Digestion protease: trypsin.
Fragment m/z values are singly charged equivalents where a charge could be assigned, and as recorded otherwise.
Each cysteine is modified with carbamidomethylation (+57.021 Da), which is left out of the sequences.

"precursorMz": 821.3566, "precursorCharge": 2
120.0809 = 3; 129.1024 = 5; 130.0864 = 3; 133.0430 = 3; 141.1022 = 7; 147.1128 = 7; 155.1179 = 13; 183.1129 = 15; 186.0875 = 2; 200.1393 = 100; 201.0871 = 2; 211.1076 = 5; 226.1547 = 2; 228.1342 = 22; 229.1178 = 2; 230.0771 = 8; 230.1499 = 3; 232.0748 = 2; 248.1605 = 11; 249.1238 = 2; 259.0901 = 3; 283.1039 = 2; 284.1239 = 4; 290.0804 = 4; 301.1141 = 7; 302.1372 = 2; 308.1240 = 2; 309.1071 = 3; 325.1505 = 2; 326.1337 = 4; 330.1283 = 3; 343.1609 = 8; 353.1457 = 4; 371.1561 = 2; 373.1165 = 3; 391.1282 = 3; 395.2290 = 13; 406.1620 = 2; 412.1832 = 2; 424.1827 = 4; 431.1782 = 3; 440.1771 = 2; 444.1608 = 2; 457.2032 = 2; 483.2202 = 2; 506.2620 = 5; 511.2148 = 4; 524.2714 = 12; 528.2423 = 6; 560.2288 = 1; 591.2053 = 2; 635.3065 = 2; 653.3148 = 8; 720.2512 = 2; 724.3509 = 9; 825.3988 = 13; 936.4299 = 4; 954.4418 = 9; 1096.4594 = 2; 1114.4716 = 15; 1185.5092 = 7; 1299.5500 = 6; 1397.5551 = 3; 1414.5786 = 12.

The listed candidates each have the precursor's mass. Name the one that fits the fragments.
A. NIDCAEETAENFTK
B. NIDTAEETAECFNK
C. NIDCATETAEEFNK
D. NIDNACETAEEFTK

(D)
The counts of b and y ions that match are 7 for A, 5 for B, 5 for C and 16 for D.

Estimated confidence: firm
Peak annotations: 120.0809 [F immonium] | 129.1024 [y(1)-18] | 130.0864 [y(1)-17] | 133.0430 [C(cam) immonium] | 147.1128 [y(1)] | 186.0875 [int. NA] | 200.1393 [a(2)] | 201.0871 [int. AE] | 211.1076 [b(2)-17] | 228.1342 [b(2)] | 229.1178 [int. ID] | 230.0771 [int. DN] | 230.1499 [y(2)-18] | 232.0748 [int. AC] | 248.1605 [y(2)] | 249.1238 [int. FT] | 259.0901 [int. EE] | 284.1239 [int. ETA-18] | 290.0804 [int. CE] | 301.1141 [int. DNA] | 302.1372 [int. ETA] | 325.1505 [b(3)-18] | 326.1337 [b(3)-17] | 330.1283 [int. AEE] | 343.1609 [b(3)] | 373.1165 [int. CET-18] | 391.1282 [int. CET] | 395.2290 [y(3)] | 406.1620 [int. EEF] | 431.1782 [int. ETAE] | 440.1771 [b(4)-17] | 457.2032 [b(4)] | 506.2620 [y(4)-18] | 511.2148 [b(5)-17] | 524.2714 [y(4)] | 528.2423 [b(5)] | 635.3065 [y(5)-18] | 653.3148 [y(5)] | 724.3509 [y(6)] | 825.3988 [y(7)] | 936.4299 [y(8)-18] | 954.4418 [y(8)] | 1096.4594 [y(9)-18] | 1114.4716 [y(9)] | 1185.5092 [y(10)] | 1299.5500 [y(11)] | 1397.5551 [y(12)-17] | 1414.5786 [y(12)]